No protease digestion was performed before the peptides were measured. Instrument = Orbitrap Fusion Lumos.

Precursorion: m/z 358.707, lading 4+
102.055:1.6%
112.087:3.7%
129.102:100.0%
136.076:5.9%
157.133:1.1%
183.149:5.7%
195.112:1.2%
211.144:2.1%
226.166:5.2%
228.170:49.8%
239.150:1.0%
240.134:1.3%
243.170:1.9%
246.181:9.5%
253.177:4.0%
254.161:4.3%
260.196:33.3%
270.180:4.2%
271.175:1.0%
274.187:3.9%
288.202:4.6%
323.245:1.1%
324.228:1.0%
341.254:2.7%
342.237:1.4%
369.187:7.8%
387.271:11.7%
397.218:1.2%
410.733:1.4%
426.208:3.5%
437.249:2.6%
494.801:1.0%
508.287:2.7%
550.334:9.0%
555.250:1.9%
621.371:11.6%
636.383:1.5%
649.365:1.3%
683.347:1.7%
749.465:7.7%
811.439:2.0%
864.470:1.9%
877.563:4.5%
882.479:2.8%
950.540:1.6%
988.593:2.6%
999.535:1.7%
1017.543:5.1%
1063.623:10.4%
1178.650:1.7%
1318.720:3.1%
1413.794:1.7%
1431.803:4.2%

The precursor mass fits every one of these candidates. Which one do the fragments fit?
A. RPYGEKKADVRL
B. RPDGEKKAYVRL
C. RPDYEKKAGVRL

Candidate B.

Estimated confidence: confident, 99%
Peak identities:
102.055	immonium E
112.087	immonium R-NH3
136.076	immonium Y
226.166	a2
254.161	b2
271.175	y2-NH3
288.202	y2
369.187	b3
387.271	y3
397.218	b7-H2O(2+)
426.208	b4
494.801	y8-H2O(2+)
550.334	y4
555.250	b5
621.371	y5
683.347	b6
749.465	y6
811.439	b7
864.470	b8-H2O
877.563	y7
882.479	b8
988.593	y8-H2O
1063.623	y9
1178.650	y10
1431.803	parent